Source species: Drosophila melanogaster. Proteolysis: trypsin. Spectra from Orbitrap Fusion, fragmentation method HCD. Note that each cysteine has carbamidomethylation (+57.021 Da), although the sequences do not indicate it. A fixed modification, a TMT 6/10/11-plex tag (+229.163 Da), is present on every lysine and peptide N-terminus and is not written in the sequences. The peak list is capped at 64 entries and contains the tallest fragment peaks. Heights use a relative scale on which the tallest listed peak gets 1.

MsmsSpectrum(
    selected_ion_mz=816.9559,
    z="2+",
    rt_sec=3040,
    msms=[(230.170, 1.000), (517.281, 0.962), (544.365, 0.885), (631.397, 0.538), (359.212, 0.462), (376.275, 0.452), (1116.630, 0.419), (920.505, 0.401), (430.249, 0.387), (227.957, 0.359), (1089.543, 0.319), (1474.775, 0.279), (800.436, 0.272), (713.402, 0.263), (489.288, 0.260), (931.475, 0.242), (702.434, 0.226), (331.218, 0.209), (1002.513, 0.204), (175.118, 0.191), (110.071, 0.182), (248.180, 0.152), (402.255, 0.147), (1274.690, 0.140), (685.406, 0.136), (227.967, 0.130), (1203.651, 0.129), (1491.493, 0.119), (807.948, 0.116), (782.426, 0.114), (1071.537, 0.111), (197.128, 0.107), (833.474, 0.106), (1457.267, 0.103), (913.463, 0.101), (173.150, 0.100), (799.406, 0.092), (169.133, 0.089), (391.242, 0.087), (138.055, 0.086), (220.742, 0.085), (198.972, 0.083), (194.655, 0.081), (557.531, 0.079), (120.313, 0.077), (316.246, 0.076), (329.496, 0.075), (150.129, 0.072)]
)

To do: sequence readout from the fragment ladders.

Precursor (2+) at m/z 816.9559: neutral mass 1631.897 Da.

y series from the C-terminal end, starting value H2O + H+ (19.018):
y1 376.275: +357.257 = K(+229.16)
y3 544.365: +168.090 = a gap that fits A + P (order open)
y4 631.397: +87.032 = S
y5 702.434: +71.037 = A
y6 833.474: +131.040 = M
y7 920.505: +87.031 = S
y9 1116.630: +196.125 = a gap that fits P + V (order open)
y10 1203.651: +87.021 = S
y11 1274.690: +71.039 = A
Last y -> MH+ (whole peptide): 358.21 = E with the terminal +229.16

Beginning at a proton (1.007), read the b ions from the N-terminus:
b1 359.212: +358.205 = E with the terminal +229.16
b2 430.249: +71.037 = A
b3 517.281: +87.032 = S
b5 713.402: +196.121 = a gap that fits P + V (order open)
b6 800.436: +87.034 = S
b7 931.475: +131.039 = M
b8 1002.513: +71.038 = A
b9 1089.543: +87.030 = S
From the final b ion to the whole peptide (MH+ minus water): 525.35 = a gap (residues unknown)

Putting the steps together: EAS[196.121]SMAS[168.090]K. This is not a full sequence.

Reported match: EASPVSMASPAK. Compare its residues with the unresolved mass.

PV accounts for the 196.121 gap (calc. 196.121).
PA accounts for the 168.090 gap (calc. 168.090).
Peptide mass: 1631.896 Da (calculated).

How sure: 0.99
Assignments:
y1: 376.275
y3: 544.365
y4: 631.397
y5: 702.434
y6: 833.474
y7: 920.505
y9: 1116.630
y10: 1203.651
y11: 1274.690
b1: 359.212
b2: 430.249
b3: 517.281
b5: 713.402
b6: 800.436
b7: 931.475
b8: 1002.513
b9: 1089.543
y5-NH3: 685.406
b6-H2O: 782.426
b7-H2O: 913.463
b9-H2O: 1071.537
a1: 331.218
a2: 402.255
a3: 489.288
precursor-H2O++: 807.948
int. PV-CO: 169.133
int. PV: 197.128
intact tag: 230.170